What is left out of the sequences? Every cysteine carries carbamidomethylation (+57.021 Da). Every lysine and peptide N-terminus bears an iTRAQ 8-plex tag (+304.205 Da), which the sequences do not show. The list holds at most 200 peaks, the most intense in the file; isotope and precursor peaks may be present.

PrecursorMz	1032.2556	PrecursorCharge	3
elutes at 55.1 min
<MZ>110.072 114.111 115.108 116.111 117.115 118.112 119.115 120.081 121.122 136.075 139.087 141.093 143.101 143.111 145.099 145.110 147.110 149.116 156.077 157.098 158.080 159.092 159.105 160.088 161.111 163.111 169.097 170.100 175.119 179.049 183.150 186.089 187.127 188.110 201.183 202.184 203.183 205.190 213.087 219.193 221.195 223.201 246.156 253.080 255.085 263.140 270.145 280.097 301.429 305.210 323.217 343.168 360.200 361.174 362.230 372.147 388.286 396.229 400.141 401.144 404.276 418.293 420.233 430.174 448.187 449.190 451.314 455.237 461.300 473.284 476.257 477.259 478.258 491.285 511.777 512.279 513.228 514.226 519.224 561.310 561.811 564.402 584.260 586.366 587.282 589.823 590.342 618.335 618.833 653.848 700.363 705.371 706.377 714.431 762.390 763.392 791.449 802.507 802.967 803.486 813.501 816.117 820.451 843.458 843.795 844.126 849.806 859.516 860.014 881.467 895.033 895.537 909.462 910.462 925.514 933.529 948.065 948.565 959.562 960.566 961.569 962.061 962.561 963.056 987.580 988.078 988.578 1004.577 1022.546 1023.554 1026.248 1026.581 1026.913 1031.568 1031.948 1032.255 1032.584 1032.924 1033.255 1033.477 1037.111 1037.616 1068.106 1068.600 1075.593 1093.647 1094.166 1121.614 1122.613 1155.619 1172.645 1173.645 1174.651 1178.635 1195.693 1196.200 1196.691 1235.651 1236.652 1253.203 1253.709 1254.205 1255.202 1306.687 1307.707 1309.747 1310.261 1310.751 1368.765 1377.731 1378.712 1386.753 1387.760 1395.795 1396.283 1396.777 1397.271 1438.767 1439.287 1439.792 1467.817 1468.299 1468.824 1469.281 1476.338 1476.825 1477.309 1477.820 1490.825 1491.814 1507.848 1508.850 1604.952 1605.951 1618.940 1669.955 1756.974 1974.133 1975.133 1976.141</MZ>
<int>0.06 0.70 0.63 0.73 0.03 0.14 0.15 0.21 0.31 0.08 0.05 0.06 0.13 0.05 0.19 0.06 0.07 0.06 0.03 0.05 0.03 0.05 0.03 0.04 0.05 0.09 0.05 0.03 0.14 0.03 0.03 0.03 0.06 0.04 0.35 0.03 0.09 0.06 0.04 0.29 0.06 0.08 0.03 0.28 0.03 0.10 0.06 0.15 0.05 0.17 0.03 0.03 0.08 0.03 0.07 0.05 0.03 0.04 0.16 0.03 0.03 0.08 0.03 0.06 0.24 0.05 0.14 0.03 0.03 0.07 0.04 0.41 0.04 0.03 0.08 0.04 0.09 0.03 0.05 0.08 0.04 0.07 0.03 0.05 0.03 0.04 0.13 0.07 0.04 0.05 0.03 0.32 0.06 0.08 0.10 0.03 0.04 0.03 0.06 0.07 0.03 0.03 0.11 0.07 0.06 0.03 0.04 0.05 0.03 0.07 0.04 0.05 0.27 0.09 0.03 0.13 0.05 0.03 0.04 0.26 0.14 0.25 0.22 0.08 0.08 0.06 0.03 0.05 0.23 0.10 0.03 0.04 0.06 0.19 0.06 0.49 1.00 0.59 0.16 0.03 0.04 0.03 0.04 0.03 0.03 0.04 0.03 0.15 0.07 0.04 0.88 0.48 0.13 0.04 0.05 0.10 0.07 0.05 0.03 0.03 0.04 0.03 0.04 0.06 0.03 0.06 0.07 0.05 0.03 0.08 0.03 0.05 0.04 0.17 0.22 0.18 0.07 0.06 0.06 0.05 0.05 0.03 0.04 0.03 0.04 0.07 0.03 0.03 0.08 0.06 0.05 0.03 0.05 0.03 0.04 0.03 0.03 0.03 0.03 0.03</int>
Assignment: GDIDGFLVGGAALKPDFVQIINAR
Confidence in the match: 0.99
Modifications: only the fixed ones
Formula: C127[13C]14H228N36[15N]2O39
Calculated mass: 3093.7436 Da
Explained intensity: 61%
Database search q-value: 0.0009
Protein match: Triosephosphate isomerase (TIM, K0E682)
Precursor neutral mass: 3093.745 Da
Stretches of unproven order: none
Peak labels: {"175.12": "y1 +R", "246.16": "y2 +A", "360.20": "y3 +N", "473.28": "y4 +I", "586.37": "y5 +I", "714.43": "y6 +Q", "813.50": "y7 +V", "960.57": "y8 +F", "1075.59": "y9 +D", "1172.65": "y10 +P", "1604.95": "y11 +K", "802.97": "y11(2+)", "859.52": "y12(2+) +L", "895.03": "y13(2+) +A", "1974.13": "y16 +GGA", "987.58": "y16(2+)", "1037.11": "y17(2+) +V", "1093.65": "y18(2+) +L", "1195.69": "y20(2+) +GF", "1253.20": "y21(2+) +D", "1309.75": "y22(2+) +I", "362.23": "b1 +G", "477.26": "b2 +D", "590.34": "b3 +I", "705.37": "b4 +D", "762.39": "b5 +G", "909.46": "b6 +F", "1022.55": "b7 +L", "1121.61": "b8 +V", "1178.64": "b9 +G", "1235.65": "b10 +G", "1306.69": "b11 +A", "1377.73": "b12 +A", "1490.83": "b13 +L", "962.06": "b14(2+) +K", "1068.11": "b16(2+) +PD", "1255.20": "b19(2+) +FVQ", "343.17": "y3-NH3", "1155.62": "y10-NH3", "881.47": "a6", "1026.25": "precursor-H2O(3+)", "1032.26": "precursor(3+)", "157.10": "int VG", "186.09": "int NA", "213.09": "int PD", "587.28": "int PDFVQ", "700.36": "int PDFVQI", "305.21": "intact tag", "114.11": "reporter ion", "115.11": "reporter ion", "116.11": "reporter ion", "117.12": "reporter ion", "118.11": "reporter ion", "119.12": "reporter ion", "121.12": "reporter ion", "478.26": "b2 M+1", "706.38": "b4 M+1", "763.39": "b5 M+1", "860.01": "y12(2+) M+1", "895.54": "y13(2+) M+1", "910.46": "b6 M+1", "961.57": "y8 M+1", "962.56": "b14(2+) M+1", "963.06": "b14(2+) M+2", "988.08": "y16(2+) M+1", "988.58": "y16(2+) M+2", "1023.55": "b7 M+1", "1026.58": "precursor-H2O(3+) M+1", "1026.91": "precursor-H2O(3+) M+2", "1032.58": "precursor(3+) M+1", "1032.92": "precursor(3+) M+2", "1033.26": "precursor(3+) M+3", "1037.62": "y17(2+) M+1", "1068.60": "b16(2+) M+1", "1122.61": "b8 M+1", "1173.65": "y10 M+1", "1174.65": "y10 M+2", "1196.20": "y20(2+) M+1", "1196.69": "y20(2+) M+2", "1236.65": "b10 M+1", "1253.71": "y21(2+) M+1", "1254.21": "y21(2+) M+2", "1605.95": "y11 M+1", "1975.13": "y16 M+1", "1976.14": "y16 M+2"}

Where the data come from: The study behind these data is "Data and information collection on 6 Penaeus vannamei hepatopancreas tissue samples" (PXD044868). In terms of species, the sample is from Penaeus vannamei. Sample details: material: hepatopancreas; treatment: white spot syndrome virus infection; time: 12 h post infection. Peptides were generated by digestion with trypsin. The instrument was Q Exactive HF.